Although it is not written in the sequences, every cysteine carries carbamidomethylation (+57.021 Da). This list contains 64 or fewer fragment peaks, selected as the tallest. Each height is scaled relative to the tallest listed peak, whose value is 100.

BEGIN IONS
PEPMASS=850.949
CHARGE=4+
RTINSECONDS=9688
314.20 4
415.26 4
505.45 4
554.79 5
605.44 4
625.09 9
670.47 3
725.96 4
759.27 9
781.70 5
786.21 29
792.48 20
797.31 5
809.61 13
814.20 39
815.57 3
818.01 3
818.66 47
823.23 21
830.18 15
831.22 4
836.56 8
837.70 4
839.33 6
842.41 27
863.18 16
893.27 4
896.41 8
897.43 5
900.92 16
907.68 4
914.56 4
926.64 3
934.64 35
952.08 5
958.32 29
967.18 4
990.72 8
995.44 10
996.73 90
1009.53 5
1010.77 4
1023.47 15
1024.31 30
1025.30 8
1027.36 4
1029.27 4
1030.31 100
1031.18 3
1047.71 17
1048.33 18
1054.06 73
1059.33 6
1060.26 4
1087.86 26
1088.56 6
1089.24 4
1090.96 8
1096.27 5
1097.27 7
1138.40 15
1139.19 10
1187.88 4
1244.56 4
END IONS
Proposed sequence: [Acetyl]-AEATDATLVLVTGAGGFIATHIVKQLQEEGYR 99%
Modifications: acetylation on the N-terminus; Calculated monoisotopic mass: 3399.7674 Da; Matched intensity: 47%; Bonds covered: 12 of 31; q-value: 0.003; Measured neutral mass: 3399.767 Da; Residues whose order the peaks leave open: A1-E2, D5-A6, T7-L8, G16-R32
Peak labels:
mz,ion
995.44,y17 2+
1023.47,y18 2+ +G
1059.33,y19 2+ +A
1087.86,y20 2+ +G
1138.40,y21 2+ +T
759.27,y21 3+
1187.88,y22 2+ +V
792.48,y22 3+
830.18,y23 3+ +L
863.18,y24 3+ +V
934.64,y26 3+ +TL
1030.31,y29 3+ +TDA
1054.06,y30 3+ +A
314.20,b3 +[Acetyl]-AEA
415.26,b4 +T
815.57,b8
914.56,b9 +V
797.31,b8-H2O
896.41,b9-H2O
1009.53,b10-H2O
900.92,b19 2+ or y25 3+
958.32,y27 3+ or y16-NH3 2+
897.43,b9-H2O iso1

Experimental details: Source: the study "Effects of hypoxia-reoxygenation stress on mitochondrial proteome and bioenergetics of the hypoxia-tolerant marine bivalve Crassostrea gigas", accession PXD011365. Sample: Magallana gigas. Protein digestion was performed with trypsin. The fragmentation method was CID. Fragment m/z values are accurate only to about 0.5.